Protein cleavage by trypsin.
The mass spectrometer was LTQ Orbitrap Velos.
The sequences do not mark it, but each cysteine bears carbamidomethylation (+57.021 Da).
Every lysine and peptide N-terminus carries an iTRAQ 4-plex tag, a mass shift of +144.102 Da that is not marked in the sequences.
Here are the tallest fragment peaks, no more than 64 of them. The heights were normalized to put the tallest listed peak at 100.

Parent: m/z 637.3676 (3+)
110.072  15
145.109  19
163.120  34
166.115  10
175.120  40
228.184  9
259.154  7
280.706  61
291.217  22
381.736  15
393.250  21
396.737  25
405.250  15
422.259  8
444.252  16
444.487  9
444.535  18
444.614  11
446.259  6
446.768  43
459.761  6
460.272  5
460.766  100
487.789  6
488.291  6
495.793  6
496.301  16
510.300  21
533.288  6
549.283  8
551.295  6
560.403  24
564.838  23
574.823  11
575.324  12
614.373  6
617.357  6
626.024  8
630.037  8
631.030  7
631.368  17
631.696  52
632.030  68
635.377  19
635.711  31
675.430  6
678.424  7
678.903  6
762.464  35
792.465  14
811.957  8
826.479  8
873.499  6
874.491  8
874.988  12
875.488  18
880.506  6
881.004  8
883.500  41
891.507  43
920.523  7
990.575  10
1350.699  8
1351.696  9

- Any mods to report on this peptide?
  No.

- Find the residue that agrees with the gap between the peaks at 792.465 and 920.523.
  The separation is 128.058, consistent with glutamine (Q) at residue mass 128.059.

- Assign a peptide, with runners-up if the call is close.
  NKFNQVESDKLR
Assignment confidence: secure, 99%

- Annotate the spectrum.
  145.109 is whole tag | 175.120 is y1 | 259.154 is b1 | 280.706 is y3^2+ | 381.736 is y5^2+ | 396.737 is b4^2+ | 446.259 is y6^2+ | 460.766 is b5^2+ | 495.793 is y7^2+ | 510.300 is b6^2+ | 560.403 is y3 | 574.823 is b7^2+ | 575.324 is b7^2+ iso1 | 631.368 is p-H2O^3+ | 631.696 is p-NH3^3+ | 632.030 is p-NH3^3+ iso1 | 675.430 is y4 | 678.424 is b3 | 762.464 is y5 | 792.465 is b4 | 811.957 is b10^2+ | 826.479 is y11^2+ | 873.499 is y6-H2O | 891.507 is y6 | 920.523 is b5 | 990.575 is y7 | 1350.699 is b9 | 1351.696 is b9 iso1

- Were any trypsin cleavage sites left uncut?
  2 left uncut: after K2 and K10.

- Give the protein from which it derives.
  Polypeptide N-acetylgalactosaminyltransferase 2 (GALNT2, Q10471), residues 102 to 113.

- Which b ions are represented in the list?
  b1, b3, b4, b5, b6, b7, b9 and b10.

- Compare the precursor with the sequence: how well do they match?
  Compared with the calculated m/z (637.3655), the error amounts to +3.3 ppm.